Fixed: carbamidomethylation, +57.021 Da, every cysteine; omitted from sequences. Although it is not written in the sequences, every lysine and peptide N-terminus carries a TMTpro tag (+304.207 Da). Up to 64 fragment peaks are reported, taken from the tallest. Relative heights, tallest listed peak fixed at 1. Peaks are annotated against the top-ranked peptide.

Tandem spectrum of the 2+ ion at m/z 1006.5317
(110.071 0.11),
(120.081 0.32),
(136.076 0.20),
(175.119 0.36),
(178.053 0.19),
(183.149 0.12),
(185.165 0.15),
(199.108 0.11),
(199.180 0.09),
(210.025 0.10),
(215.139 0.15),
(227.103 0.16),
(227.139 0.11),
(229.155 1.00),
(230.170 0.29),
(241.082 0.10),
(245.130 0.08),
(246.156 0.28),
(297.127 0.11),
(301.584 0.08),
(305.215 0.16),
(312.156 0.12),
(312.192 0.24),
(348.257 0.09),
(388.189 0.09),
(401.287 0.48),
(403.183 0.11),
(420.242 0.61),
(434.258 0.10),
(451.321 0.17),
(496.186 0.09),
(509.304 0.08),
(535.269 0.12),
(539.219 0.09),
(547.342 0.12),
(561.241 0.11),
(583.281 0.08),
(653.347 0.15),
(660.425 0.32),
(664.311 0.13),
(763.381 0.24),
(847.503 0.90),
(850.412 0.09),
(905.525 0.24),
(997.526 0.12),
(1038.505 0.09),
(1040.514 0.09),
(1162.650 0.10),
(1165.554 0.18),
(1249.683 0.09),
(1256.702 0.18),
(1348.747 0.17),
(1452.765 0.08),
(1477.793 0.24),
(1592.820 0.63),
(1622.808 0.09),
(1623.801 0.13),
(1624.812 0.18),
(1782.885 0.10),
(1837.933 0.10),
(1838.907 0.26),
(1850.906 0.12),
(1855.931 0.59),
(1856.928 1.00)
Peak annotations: 175.119 is y1+, 401.287 is y3+, 847.503 is y7+, 1162.650 is y10+, 1249.683 is y11+, 1348.747 is y12+, 1477.793 is y13+, 1592.820 is y14+, 420.242 is b1+, 535.269 is b2+, 664.311 is b3+, 763.381 is b4+, 850.412 is b5+, 1165.554 is b8+, 1837.933 is b14+, 997.526 is precursor-H2O++, 403.183 is int. EVSS, 120.081 is imm F, 305.215 is cleaved tag
Best match: N[+0.9840]DEVSSLDAFLDLIR
Match confidence: very high
Alternative assignments: none in contention
Elemental formula: C82[13C]7H143N19[15N]2O31 | Matched intensity: 38% | Bonds covered: 8 of 14 | Organism: Mus musculus | Neutral mass: 2011.049 Da

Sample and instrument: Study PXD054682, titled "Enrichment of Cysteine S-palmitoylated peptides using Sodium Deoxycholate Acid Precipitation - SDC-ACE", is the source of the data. Species in the dataset: Acyrthosiphon pisum and Mus musculus. Experimental condition: material: tissue membrane protein fraction (pooled TMT mix of six tissues); tmt channels: kidney, heart, brain, liver, brown adipose tissue, white adipose tissue (2 replicates each), tissue mixture; extract: SDC-ACE enriched de-palmitoylated peptides; method: TMTpro labelling, high pH RP fractionation, Orbitrap Exploris 480, HCD; fraction: high pH fraction 05. Proteins were proteolysed with trypsin. Frag. method: HCD.